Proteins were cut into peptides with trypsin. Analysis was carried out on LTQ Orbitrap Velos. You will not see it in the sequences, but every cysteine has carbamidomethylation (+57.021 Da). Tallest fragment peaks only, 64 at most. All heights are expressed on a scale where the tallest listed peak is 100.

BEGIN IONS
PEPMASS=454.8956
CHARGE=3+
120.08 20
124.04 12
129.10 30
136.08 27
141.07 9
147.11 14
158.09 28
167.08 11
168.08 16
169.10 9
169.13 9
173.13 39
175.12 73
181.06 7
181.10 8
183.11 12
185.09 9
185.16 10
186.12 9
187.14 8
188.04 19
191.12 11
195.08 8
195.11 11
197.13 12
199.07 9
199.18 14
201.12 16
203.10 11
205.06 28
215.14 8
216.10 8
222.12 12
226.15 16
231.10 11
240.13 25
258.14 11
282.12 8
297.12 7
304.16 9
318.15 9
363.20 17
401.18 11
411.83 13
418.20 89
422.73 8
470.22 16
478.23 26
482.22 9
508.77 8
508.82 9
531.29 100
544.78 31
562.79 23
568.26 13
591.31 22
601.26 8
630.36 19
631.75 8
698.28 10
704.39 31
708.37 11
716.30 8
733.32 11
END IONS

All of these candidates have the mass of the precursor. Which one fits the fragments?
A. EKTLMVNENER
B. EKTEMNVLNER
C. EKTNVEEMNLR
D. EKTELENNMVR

Choice B (EKTEMNVLNER). b and y ions with a match: 4 for A, 7 for B, 2 for C and 2 for D.

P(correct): 0.99
Interpreted peaks: [(175.12, "y1 +R"), (304.16, "y2 +E"), (418.20, "y3 +N"), (531.29, "y4 +L"), (630.36, "y5 +V"), (258.14, "b2 +EK"), (733.32, "b6"), (158.09, "y1-NH3"), (401.18, "y3-NH3"), (240.13, "b2-H2O"), (470.22, "b4-H2O"), (601.26, "b5-H2O"), (716.30, "b6-NH3")]